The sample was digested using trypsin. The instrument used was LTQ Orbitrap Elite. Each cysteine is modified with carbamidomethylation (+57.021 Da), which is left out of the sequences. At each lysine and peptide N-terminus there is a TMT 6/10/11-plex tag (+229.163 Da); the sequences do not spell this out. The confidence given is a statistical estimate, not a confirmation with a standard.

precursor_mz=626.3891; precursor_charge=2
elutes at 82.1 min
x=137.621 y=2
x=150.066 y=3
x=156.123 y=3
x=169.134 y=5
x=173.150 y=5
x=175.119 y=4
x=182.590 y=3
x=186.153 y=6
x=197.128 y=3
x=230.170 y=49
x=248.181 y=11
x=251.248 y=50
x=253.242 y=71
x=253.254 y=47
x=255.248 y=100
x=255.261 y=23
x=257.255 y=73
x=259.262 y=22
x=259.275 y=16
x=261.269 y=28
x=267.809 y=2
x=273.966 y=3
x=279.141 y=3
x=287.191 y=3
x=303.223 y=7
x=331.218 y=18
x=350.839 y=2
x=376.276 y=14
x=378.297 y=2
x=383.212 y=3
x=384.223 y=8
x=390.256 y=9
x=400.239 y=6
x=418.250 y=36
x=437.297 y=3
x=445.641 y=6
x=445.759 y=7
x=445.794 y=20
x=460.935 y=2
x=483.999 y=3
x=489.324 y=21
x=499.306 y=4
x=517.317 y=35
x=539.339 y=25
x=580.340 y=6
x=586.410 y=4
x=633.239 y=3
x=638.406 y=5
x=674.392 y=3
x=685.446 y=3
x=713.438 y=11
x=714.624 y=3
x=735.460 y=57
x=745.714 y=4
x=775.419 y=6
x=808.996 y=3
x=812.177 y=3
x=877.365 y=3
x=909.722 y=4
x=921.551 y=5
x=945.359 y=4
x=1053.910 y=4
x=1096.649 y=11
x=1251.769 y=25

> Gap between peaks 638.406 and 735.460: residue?
The gap equals 97.054 and corresponds to proline (P), which has a residue mass of 97.053.

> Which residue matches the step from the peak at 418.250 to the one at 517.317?
The gap equals 99.067 and corresponds to valine (V), which has a residue mass of 99.068.

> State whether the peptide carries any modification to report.
No, nothing to report.

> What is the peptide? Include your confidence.
1) TSVPVYK (prob. 99%)

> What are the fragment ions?
intact tag = 230.170 | a1 = 303.223 | b1 = 331.218 | y1 = 376.276 | a2 = 390.256 | b2-H2O = 400.239 | b2 = 418.250 | a3 = 489.324 | b3-H2O = 499.306 | b3 = 517.317 | y2 = 539.339 | y3 = 638.406 | a5 = 685.446 | b5 = 713.438 | y4 = 735.460 | p = 1251.769

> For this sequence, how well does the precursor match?
Referenced to the computed m/z of 626.3893, the error is -0.3 ppm.

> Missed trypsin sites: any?
No site was missed.